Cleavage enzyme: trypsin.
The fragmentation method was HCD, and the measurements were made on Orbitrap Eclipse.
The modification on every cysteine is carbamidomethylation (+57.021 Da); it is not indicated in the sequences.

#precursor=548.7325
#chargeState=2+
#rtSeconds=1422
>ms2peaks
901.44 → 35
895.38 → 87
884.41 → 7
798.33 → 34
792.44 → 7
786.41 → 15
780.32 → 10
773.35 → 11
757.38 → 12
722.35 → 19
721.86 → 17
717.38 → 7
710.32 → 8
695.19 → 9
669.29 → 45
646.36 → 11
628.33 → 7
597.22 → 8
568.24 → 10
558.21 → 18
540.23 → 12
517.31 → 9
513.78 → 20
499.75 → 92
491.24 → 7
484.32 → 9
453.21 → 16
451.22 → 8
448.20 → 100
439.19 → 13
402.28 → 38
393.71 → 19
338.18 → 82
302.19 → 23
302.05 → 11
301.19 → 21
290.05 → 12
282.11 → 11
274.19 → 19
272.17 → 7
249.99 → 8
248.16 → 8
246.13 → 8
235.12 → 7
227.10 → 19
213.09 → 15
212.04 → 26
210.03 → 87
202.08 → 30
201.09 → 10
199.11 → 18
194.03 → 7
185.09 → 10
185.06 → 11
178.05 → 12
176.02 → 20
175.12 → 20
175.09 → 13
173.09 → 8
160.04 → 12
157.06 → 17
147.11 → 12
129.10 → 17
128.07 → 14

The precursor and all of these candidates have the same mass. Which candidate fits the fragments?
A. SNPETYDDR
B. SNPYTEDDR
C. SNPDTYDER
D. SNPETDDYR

SNPETDDYR, labeled D. The counts of b and y ions that match are 7 for A, 5 for B, 5 for C and 9 for D.

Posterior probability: 0.99
Fragment annotation: 175.12: y1, 185.06: b2-NH3, 202.08: b2, 282.11: b3-NH3, 338.18: y2, 439.19: y7-H2O²⁺, 448.20: y7²⁺, 453.21: y3, 540.23: precursor-NH3²⁺, 558.21: int. PETDD, 568.24: y4, 669.29: y5, 780.32: y6-H2O, 798.33: y6, 895.38: y7